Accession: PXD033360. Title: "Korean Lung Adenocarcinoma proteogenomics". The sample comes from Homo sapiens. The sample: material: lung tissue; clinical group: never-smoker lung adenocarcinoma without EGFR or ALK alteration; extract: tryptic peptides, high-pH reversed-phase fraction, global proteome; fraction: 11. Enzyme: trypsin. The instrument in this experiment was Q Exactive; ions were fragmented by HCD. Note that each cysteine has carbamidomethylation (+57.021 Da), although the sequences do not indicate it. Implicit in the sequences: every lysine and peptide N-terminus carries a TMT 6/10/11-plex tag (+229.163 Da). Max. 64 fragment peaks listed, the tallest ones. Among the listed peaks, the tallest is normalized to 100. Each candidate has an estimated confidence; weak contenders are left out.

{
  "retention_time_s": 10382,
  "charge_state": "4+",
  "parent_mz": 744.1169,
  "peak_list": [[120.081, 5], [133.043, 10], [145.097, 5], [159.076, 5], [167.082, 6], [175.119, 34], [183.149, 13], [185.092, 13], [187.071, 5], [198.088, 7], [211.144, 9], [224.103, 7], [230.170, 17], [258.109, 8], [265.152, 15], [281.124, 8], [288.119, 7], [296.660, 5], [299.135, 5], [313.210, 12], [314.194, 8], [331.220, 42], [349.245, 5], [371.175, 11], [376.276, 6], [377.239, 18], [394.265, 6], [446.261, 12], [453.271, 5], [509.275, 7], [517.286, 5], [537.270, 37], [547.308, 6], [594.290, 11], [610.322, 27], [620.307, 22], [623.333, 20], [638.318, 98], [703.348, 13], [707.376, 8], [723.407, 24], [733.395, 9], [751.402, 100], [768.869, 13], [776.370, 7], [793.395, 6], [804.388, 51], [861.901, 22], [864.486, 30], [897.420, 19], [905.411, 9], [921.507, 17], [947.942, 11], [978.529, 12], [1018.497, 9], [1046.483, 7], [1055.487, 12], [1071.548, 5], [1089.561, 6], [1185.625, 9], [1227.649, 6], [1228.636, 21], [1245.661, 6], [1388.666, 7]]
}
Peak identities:
175.119  y1 +R
331.220  y2 +R
517.286  y4 +AD
793.395  y6 +FE
1245.661  y10
623.333  y10++
703.348  y11++ +C
768.869  y12++ +M
804.388  y13++ +A
861.901  y14++ +D
897.420  y15++ +A
947.942  y16++ +T
1055.487  y19++ +GGT
377.239  b1 +F
537.270  b2 +C
638.318  b3 +T
751.402  b4 +L
864.486  b5 +L
921.507  b6 +G
978.529  b7 +G
313.210  y2-H2O
314.194  y2-NH3
776.370  y6-NH3
905.411  y7-NH3
1018.497  y8-NH3
1227.649  y10-H2O
1228.636  y10-NH3
1388.666  y11-NH3
1046.483  y19-H2O++
620.307  b3-H2O
733.395  b4-H2O
349.245  a1
509.275  a2
610.322  a3
723.407  a4
159.076  internal GT
183.149  internal PI-CO
187.071  internal AD
211.144  internal PI
258.109  internal ADA
288.119  internal TAD
371.175  internal CPI
453.271  internal PILE
120.081  F immonium
133.043  C(cam) immonium
230.170  cleaved tag
Assignment: FCTLLGGTTADAMCPILEFEADRR
Certainty: 0.99
Alternative assignments: nothing close
Formula: C125[13C]4H206N33[15N]O40S3
Calculated monoisotopic mass: 2972.4397 Da
Bonds covered: 18 of 23
Species: Homo sapiens
Measured neutral mass: 2972.438 Da
Residues whose order the peaks leave open: P15-E18, F19-E20, A21-D22